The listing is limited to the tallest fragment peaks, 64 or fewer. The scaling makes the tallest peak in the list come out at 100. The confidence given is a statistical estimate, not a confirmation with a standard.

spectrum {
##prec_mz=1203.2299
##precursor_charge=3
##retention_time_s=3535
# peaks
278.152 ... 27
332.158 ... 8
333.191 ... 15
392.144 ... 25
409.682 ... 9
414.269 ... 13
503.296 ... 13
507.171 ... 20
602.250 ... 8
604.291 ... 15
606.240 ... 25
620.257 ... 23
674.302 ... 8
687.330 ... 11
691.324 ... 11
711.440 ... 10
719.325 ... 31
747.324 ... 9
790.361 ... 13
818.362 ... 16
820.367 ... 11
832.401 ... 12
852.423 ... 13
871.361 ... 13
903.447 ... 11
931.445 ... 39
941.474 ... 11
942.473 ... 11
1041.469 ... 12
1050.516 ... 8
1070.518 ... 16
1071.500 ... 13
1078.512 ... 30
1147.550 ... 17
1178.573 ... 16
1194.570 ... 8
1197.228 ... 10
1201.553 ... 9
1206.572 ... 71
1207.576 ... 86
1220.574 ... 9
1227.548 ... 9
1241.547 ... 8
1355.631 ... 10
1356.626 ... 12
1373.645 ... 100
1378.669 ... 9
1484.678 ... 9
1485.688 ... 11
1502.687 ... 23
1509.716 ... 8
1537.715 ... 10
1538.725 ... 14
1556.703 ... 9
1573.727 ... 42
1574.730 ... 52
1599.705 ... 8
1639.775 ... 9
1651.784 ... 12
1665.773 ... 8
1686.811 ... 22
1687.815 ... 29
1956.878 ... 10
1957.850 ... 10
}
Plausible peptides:
  [Carbamidomethyl]-FRC[Carbamidomethyl]PEALFQPSFLGM[Oxidation]ESC[Carbamidomethyl]GIHETTFNSIMK (confidence 20%)
  FRC[Carbamidomethyl]PE[Carbamidomethyl]ALFQPSFLGM[Oxidation]ESC[Carbamidomethyl]GIHETTFNSIMK (confidence 20%)
Positional isomers that this scan does not fully resolve.
Neutral mass: 3606.668 Da
Assigned peaks (first sequence): 278.152: y2 | 332.158: int PSF | 409.682: b6^2+ | 604.291: y10^2+ | 719.325: a5 | 747.324: b5 | 790.361: a6 | 818.362: b6 | 903.447: a7 | 931.445: b7 | 941.474: y8 | 942.473: y8 M+1 | 1050.516: a8 | 1070.518: y9 | 1078.512: b8 | 1178.573: a9 | 1197.228: p-18^3+ | 1201.553: y21^2+ | 1206.572: b9 | 1207.576: y10 | 1537.715: b12 | 1538.725: b12 M+1 | 1556.703: b26-18^2+ | 1957.850: y17

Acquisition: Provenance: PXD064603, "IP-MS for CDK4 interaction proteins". The sample was obtained from Homo sapiens. The sample: strain: HEK-293T; material: cells; genotype: Flag-CDK4 overexpression; treatment: anti-Flag immunoprecipitation; time: 48 h after transfection; extract: Flag M2-agarose pull-down, SDS-PAGE. Enzyme used for proteolysis: trypsin. Fragmentation: HCD; instrument: Orbitrap Fusion Lumos.